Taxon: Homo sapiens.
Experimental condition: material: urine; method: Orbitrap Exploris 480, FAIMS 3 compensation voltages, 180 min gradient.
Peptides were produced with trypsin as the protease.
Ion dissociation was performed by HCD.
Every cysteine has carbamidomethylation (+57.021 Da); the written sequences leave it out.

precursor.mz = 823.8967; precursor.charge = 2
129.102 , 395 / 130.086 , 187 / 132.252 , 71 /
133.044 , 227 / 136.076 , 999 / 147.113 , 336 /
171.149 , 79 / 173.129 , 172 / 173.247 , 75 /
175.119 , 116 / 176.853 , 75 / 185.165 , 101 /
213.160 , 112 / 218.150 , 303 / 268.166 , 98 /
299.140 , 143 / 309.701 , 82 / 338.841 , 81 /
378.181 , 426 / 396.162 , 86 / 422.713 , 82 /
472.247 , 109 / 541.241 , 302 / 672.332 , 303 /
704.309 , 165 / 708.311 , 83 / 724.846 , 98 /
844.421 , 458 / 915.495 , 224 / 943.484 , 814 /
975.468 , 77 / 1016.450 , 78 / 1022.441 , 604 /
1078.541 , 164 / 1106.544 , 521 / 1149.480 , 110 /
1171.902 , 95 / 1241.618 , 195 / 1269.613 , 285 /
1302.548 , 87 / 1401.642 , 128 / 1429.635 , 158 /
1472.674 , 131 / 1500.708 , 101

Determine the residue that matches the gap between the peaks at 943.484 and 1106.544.
Peak-to-peak difference 163.060; matches tyrosine (Y), residue mass 163.063.

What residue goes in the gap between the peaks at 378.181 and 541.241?
A gap of 163.060 fits tyrosine (Y), residue mass 163.063.

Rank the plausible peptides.
SLRAEDTAVYYCAK
ID confidence: 99%

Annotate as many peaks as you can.
immonium Y: 136.076
b9: 943.484
b10: 1106.544
b8: 844.421
y3: 378.181
y1-18: 129.102
y1: 147.113
b6: 672.332
y2: 218.150
y4: 541.241
b11: 1269.613
immonium C(cam): 133.044
a9: 915.495
a11: 1241.618
y1-17: 130.086
a2: 173.129
y5: 704.309
b12: 1429.635
a12: 1401.642
b9(2+): 472.247
b8(2+): 422.713
y8: 975.468